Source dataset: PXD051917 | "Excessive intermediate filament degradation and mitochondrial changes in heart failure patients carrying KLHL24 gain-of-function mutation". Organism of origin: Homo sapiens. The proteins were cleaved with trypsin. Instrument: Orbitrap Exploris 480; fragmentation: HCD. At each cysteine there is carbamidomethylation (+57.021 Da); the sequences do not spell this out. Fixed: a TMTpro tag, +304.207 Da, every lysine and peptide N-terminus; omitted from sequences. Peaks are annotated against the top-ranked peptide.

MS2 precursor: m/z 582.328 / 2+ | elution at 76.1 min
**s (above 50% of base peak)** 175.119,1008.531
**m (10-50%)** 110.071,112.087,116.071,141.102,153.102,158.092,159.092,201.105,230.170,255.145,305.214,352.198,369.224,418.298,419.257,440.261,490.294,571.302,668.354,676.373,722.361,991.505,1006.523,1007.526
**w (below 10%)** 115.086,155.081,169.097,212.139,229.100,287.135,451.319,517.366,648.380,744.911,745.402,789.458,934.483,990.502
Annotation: 175.119 -> y1; 745.402 -> y6; 419.257 -> b1; 490.294 -> b2; 676.373 -> b3; 789.458 -> b4; 158.092 -> y1-NH3; 287.135 -> y2-NH3; 648.380 -> a3; 112.087 -> Imm-R-NH3; 159.092 -> Imm-W; 305.214 -> tag ion
Proposed peptide: NAWLAER (prob. 99%)
Modified residues: only the fixed ones | Elemental formula: C46[13C]7H83N13[15N]2O14 | Protein: 4'-phosphopantetheine phosphatase (PANK4, Q9NVE7) | Position in protein: 750-756 | Organism: Homo sapiens | Neutral mass: 1162.641 Da
Probable co-eluting peptide: IVAERPGTNSTGPAPMAPPR (4+), giving 369.224 -> y3; 440.261 -> y4; 517.366 -> b2; 571.302 -> y5; 668.354 -> y6